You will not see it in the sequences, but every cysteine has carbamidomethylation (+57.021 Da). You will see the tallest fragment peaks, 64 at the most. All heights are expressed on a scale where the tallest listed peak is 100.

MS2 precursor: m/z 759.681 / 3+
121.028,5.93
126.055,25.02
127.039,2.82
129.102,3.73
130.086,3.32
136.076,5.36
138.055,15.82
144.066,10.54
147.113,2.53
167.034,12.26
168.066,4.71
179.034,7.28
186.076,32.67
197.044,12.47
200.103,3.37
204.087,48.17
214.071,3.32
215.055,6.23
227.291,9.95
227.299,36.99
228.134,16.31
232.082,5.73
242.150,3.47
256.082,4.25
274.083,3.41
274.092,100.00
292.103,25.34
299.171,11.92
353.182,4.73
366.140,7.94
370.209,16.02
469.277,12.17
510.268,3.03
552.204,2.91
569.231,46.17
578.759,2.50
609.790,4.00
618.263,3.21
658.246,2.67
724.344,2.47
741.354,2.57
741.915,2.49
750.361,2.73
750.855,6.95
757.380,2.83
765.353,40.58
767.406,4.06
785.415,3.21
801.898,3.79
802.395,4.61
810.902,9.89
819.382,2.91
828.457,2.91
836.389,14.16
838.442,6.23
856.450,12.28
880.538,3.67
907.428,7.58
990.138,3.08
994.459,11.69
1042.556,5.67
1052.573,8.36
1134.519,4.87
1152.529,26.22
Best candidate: VQAAVGTSAAPVPSDNH, carrying O-linked sugar of composition HexNAc1Hex1NeuAc1 (+656.228 Da) at an undetermined site
Reliability: good, 90%
Precursor neutral mass: 2276.021 Da
Fragment ions: 138.055 -> ox HexNAc fragment | 144.066 -> ox HexNAc fragment | 168.066 -> ox HexNAc-2H2O | 186.076 -> ox HexNAc-H2O | 200.103 -> internal QA | 204.087 -> ox HexNAc | 228.134 -> b2 | 242.150 -> internal AAV | 274.092 -> ox NeuAc-H2O | 292.103 -> ox NeuAc | 299.171 -> b3 | 353.182 -> b4-NH3 | 366.140 -> ox HexHexNAc | 370.209 -> b4 | 469.277 -> b5 | 552.204 -> y5-NH3 | 569.231 -> y5 | 765.353 -> y7 | 767.406 -> b9-H2O | 785.415 -> b9 | 810.902 -> Y0(2+) | 828.457 -> a10 | 836.389 -> y8 | 838.442 -> b10-H2O | 856.450 -> b10 | 907.428 -> y9 | 994.459 -> y10 | 1052.573 -> b12 | 1134.519 -> y12-H2O | 1152.529 -> y12

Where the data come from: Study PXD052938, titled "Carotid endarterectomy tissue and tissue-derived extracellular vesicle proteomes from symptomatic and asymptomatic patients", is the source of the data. Sample source (organism): Homo sapiens. The protease here was trypsin. Spectra were acquired by HCD fragmentation; the instrument was Orbitrap Exploris 480.